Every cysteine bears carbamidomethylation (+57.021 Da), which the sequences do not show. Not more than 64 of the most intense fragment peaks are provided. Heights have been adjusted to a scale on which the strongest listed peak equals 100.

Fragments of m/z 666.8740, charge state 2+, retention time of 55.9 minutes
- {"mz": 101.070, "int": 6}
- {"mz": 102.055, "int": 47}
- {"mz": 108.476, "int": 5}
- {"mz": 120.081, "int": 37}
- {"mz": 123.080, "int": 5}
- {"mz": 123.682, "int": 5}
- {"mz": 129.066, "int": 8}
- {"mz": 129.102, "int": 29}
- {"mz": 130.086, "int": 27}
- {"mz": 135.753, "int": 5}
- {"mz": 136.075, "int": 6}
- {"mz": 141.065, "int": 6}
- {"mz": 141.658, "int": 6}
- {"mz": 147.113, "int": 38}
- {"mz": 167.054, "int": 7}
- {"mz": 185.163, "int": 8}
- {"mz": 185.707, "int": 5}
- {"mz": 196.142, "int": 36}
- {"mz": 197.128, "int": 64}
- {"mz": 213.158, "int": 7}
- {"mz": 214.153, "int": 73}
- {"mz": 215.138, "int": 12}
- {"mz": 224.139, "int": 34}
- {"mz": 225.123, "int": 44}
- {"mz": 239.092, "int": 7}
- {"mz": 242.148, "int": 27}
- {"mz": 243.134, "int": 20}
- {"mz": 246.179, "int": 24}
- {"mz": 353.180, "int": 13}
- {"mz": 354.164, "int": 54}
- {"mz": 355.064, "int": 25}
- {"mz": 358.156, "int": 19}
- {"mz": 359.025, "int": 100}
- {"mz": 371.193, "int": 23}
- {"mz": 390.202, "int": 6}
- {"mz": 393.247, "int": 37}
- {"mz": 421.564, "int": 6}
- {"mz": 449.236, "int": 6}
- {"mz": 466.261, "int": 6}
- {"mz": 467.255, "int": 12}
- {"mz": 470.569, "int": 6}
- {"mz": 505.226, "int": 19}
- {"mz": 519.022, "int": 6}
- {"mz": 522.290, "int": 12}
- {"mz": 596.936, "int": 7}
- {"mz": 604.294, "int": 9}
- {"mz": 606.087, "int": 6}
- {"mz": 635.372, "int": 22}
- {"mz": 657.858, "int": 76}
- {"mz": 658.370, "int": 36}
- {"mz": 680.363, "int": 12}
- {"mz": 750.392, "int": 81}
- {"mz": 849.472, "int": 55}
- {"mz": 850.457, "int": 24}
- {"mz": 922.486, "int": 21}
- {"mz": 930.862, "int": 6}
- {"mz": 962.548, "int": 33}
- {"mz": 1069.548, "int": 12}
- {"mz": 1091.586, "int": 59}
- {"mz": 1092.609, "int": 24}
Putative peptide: QLELVDIEFVK [99%]
Modified residues: none | Formula: C62H101N13O19 | Theoretical neutral mass: 1331.7337 Da | Precursor mass error: -0.2 ppm | Intensity explained: 70% | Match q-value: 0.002 | Species: Bacillus subtilis | Precursor neutral mass: 1331.733 Da | Termini: one end was not made by the enzyme | Order not shown by the fragments: Q1-L2
Fragment annotation: a(1)+ at 101.07 | Imm-E at 102.06 | Imm-F at 120.08 | y(1)-H2O+ at 129.10 | y(1)-NH3+ at 130.09 | y(1)+ at 147.11 | LV-CO internal at 185.16 | LV internal at 213.16 | a(2)+ at 214.15 | LE-CO internal at 215.14 | b(2)-H2O+ at 224.14 | b(2)-NH3+ at 225.12 | b(2)+ at 242.15 | LE internal at 243.13 | y(2)+ at 246.18 | b(3)-H2O+ at 353.18 | b(3)-NH3+ at 354.16 | DIE internal at 358.16 | b(3)+ at 371.19 | IEF internal at 390.20 | y(3)+ at 393.25 | b(4)-H2O+ at 466.26 | b(4)-NH3+ at 467.26 | DIEF internal at 505.23 | y(4)+ at 522.29 | y(5)+ at 635.37 | parent-H2O++ at 657.86 | b(6)-H2O+ at 680.36 | y(6)+ at 750.39 | y(7)+ at 849.47 | b(8)-H2O+ at 922.49 | y(8)+ at 962.55 | b(9)-H2O+ at 1069.55 | y(9)+ at 1091.59

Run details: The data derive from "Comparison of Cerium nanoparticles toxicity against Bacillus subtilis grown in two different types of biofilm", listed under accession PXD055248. Sampled organism(s): Bacillus subtilis. Cell pellets lysed in urea/CTAB buffer, proteins embedded in photopolymerised polyacrylamide plugs, reduced, alkylated, in-gel trypsin digestion; nanoLC C18 (nanoACQUITY) coupled to Q Exactive Plus, positive mode, top-10 data-dependent HCD. Digestion was done with trypsin.